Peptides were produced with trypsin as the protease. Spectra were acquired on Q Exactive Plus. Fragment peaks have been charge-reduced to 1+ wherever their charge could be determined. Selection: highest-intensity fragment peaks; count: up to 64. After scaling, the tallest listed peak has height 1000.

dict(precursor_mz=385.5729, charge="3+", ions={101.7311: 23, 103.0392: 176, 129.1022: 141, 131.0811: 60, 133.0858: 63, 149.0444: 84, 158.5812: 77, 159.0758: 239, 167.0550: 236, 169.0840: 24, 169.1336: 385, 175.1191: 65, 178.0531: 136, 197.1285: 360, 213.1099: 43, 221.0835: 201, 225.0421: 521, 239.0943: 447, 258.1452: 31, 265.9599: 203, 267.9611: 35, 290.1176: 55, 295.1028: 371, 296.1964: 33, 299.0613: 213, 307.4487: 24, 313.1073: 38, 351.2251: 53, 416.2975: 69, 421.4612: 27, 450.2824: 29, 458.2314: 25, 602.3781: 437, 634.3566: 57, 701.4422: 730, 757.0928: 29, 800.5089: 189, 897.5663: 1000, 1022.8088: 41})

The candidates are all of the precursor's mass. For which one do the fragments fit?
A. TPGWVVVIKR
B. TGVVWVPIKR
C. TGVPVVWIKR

Selected: C, TGVPVVWIKR. b and y ions matched: 2 for A, 5 for B and 9 for C.

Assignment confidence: high
Labelled peaks:
y1: 175.1191
y3: 416.2975
y4: 602.3781
y5: 701.4422
y5^2: 351.2251
y6: 800.5089
y7: 897.5663
b2: 159.0758
b3: 258.1452
a2: 131.0811
internal VP-CO: 169.1336
internal VP: 197.1285
internal VPV: 296.1964